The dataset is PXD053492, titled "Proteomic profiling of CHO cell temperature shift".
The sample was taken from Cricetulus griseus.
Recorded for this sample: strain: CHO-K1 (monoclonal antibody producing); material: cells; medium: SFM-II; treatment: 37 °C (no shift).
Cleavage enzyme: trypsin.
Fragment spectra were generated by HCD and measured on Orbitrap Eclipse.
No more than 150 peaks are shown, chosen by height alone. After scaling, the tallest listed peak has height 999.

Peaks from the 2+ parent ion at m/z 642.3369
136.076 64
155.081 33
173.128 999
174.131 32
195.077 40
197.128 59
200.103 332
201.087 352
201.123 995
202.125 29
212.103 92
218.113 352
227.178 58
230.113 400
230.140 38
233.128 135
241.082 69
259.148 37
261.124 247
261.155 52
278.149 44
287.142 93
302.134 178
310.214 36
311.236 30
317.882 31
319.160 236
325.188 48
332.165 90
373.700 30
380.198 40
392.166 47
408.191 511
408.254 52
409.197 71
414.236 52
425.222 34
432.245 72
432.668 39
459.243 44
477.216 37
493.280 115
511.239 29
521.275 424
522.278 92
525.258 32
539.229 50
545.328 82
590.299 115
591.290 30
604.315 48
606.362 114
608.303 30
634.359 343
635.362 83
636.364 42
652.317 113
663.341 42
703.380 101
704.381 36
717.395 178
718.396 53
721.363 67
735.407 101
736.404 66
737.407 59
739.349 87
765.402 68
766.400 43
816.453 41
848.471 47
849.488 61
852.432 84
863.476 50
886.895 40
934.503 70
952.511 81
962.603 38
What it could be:
  SLMPYFLLTQA - very high
Elemental formula: C61H94N12O16S; Intensity explained: 74%; Cleavages seen: 6 of 10; Neutral mass: 1282.659 Da; Cleavage: one end was not made by the enzyme; Order taken from the database: S1-L2, P4-F6, Q10-A11
Assigned peaks: imm Y 136.076 | a2 173.128 | a2 iso1 174.131 | y2-H2O 200.103 | y2-NH3 201.087 | b2 201.123 | b2 iso1 202.125 | int. TQ-H2O 212.103 | y2 218.113 | int. TQ 230.113 | int. PY-CO 233.128 | int. PY 261.124 | y3-NH3 302.134 | y3 319.160 | b3 332.165 | int. MPY 392.166 | int. PYF 408.191 | int. PYF iso1 409.197 | y4-H2O 414.236 | y4 432.245 | int. PYFL 521.275 | int. PYFL iso1 522.278 | int. MPYF 539.229 | y5 545.328 | int. PYFLL 634.359 | int. PYFLL iso1 635.362 | int. PYFLL iso2 636.364 | int. PYFLLT 735.407 | int. PYFLLT iso1 736.404 | int. PYFLLT iso2 737.407 | b6 739.349 | b7 852.432 | y8-H2O 934.503 | y8 952.511